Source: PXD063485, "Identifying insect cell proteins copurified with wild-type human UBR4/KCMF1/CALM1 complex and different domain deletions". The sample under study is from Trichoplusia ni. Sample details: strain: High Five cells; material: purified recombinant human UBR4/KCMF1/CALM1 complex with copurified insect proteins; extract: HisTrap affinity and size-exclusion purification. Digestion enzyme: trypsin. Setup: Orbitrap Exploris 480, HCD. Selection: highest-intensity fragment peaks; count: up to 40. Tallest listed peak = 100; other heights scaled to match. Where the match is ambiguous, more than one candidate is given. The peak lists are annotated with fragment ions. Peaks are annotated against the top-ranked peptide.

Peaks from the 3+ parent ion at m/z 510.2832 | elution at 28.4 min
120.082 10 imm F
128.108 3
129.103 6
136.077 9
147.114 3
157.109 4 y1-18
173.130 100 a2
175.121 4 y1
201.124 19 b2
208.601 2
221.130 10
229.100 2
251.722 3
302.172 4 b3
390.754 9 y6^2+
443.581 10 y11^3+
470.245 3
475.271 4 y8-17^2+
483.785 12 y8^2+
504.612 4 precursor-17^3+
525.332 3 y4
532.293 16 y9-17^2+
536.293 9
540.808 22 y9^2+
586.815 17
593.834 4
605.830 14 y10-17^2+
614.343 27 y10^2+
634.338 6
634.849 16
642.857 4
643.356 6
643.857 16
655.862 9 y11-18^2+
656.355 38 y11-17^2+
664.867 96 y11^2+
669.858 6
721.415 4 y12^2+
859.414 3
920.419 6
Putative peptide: SLTFNGEVRPRPR, 99%
Elemental formula: C66H109N23O19; Calculated mass: 1527.8270 Da; Mass error: +0.5 ppm; Explained intensity: 75%; Precursor neutral mass: 1527.828 Da